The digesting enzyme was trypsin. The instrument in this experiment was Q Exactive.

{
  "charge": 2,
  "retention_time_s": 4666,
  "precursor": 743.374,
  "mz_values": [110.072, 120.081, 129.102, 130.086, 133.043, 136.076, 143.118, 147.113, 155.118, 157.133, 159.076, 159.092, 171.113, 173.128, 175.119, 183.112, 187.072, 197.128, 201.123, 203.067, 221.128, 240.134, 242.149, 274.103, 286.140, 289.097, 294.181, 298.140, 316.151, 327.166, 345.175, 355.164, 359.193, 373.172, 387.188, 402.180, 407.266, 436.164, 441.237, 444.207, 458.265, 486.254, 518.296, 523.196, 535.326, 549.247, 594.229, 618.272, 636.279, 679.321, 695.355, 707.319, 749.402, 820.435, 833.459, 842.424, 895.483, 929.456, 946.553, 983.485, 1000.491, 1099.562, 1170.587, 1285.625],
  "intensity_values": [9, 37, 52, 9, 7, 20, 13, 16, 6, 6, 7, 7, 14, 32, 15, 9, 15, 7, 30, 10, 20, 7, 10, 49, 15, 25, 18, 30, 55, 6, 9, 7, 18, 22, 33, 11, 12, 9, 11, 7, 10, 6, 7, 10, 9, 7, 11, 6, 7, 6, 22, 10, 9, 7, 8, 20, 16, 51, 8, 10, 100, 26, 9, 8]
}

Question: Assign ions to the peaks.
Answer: y1 147.113, y2 294.181, y3 407.266, y4 535.326, y5 695.355, y6 842.424, y7 929.456, y8 1000.491, y9 1099.562, y11 1285.625, b2 201.123, b3 316.151, b4 387.188, b5 486.254, y1-H2O 129.102, y1-NH3 130.086, y4-NH3 518.296, b2-H2O 183.112, b3-H2O 298.140, a2 173.128, a4 359.193, internal-AV-CO 143.118, internal-AS 159.076, internal-AV 171.113, internal-DA 187.072, internal-SD 203.067, internal-QI 242.149, internal-SDA 274.103, internal-DAV 286.140, internal-C[Carbamidomethyl]Q 289.097, internal-SDAV 373.172, internal-C[Carbamidomethyl]QI 402.180, internal-FC[Carbamidomethyl]Q 436.164, internal-SFC[Carbamidomethyl]Q 523.196, internal-FC[Carbamidomethyl]QI 549.247, F immonium 120.081, C(cam) immonium 133.043

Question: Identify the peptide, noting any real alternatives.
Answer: LSDAVASFC[Carbamidomethyl]QIFK
Estimated probability: 99%